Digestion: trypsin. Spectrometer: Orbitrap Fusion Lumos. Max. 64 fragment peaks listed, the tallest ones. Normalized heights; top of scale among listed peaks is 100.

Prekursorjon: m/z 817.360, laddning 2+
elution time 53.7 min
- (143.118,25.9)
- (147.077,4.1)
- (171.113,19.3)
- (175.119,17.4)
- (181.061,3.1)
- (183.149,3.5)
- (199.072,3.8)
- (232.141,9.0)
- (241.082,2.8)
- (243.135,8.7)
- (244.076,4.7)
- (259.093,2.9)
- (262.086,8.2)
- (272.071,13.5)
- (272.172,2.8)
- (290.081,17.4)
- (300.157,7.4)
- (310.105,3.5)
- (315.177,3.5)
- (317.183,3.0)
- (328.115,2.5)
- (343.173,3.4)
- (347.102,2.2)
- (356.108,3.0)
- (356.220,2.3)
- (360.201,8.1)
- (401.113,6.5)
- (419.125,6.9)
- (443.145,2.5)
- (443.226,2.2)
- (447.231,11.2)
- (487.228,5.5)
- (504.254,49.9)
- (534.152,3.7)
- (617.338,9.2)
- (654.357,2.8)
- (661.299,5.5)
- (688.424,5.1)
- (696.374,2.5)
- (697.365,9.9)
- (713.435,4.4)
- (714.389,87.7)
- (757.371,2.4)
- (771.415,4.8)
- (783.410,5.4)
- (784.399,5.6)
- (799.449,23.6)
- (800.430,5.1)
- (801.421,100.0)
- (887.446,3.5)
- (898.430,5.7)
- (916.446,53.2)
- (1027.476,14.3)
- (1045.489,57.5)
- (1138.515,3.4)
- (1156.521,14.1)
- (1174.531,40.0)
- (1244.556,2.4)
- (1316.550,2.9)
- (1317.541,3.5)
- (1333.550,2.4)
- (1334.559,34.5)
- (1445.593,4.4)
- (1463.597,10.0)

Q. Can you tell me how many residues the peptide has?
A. The peptide has 15 residues.

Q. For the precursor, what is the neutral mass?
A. 1632.705 Da [(m/z − 1.00728) × 2].

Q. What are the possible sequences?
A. GLEC(cam)EEDSPIGSQGR
Conf.: 99%

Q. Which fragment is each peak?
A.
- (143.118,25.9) [a2]
- (147.077,4.1) [unassigned]
- (171.113,19.3) [b2]
- (175.119,17.4) [y1]
- (181.061,3.1) [unassigned]
- (183.149,3.5) [unassigned]
- (199.072,3.8) [unassigned]
- (232.141,9.0) [y2]
- (241.082,2.8) [int(EE-H2O)]
- (243.135,8.7) [int(LE)]
- (244.076,4.7) [unassigned]
- (259.093,2.9) [int(EE)]
- (262.086,8.2) [int(EC(cam)-CO)]
- (272.071,13.5) [int(EC(cam)-H2O)]
- (272.172,2.8) [unassigned]
- (290.081,17.4) [int(EC(cam))]
- (300.157,7.4) [b3]
- (310.105,3.5) [unassigned]
- (315.177,3.5) [unassigned]
- (317.183,3.0) [unassigned]
- (328.115,2.5) [unassigned]
- (343.173,3.4) [y3-NH3]
- (347.102,2.2) [unassigned]
- (356.108,3.0) [unassigned]
- (356.220,2.3) [unassigned]
- (360.201,8.1) [y3]
- (401.113,6.5) [int(EC(cam)E-H2O)]
- (419.125,6.9) [int(EC(cam)E)]
- (443.145,2.5) [unassigned]
- (443.226,2.2) [unassigned]
- (447.231,11.2) [y4]
- (487.228,5.5) [y5-NH3]
- (504.254,49.9) [y5]
- (534.152,3.7) [int(C(cam)EED)]
- (617.338,9.2) [y6]
- (654.357,2.8) [unassigned]
- (661.299,5.5) [unassigned]
- (688.424,5.1) [unassigned]
- (696.374,2.5) [y7-H2O]
- (697.365,9.9) [y7-NH3]
- (713.435,4.4) [unassigned]
- (714.389,87.7) [y7]
- (757.371,2.4) [unassigned]
- (771.415,4.8) [unassigned]
- (783.410,5.4) [y8-H2O]
- (784.399,5.6) [y8-NH3]
- (799.449,23.6) [unassigned]
- (800.430,5.1) [unassigned]
- (801.421,100.0) [y8]
- (887.446,3.5) [unassigned]
- (898.430,5.7) [y9-H2O]
- (916.446,53.2) [y9]
- (1027.476,14.3) [y10-H2O]
- (1045.489,57.5) [y10]
- (1138.515,3.4) [unassigned]
- (1156.521,14.1) [y11-H2O]
- (1174.531,40.0) [y11]
- (1244.556,2.4) [unassigned]
- (1316.550,2.9) [y12-H2O]
- (1317.541,3.5) [y12-NH3]
- (1333.550,2.4) [unassigned]
- (1334.559,34.5) [y12]
- (1445.593,4.4) [y13-H2O]
- (1463.597,10.0) [y13]

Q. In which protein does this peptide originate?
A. Uncharacterized protein (g.26810, A0A1B6GKN5, Cuerna arida), residues 36 to 50.

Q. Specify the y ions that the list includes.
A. y1, y2, y3, y4, y5, y6, y7, y8, y9, y10, y11, y12 and y13.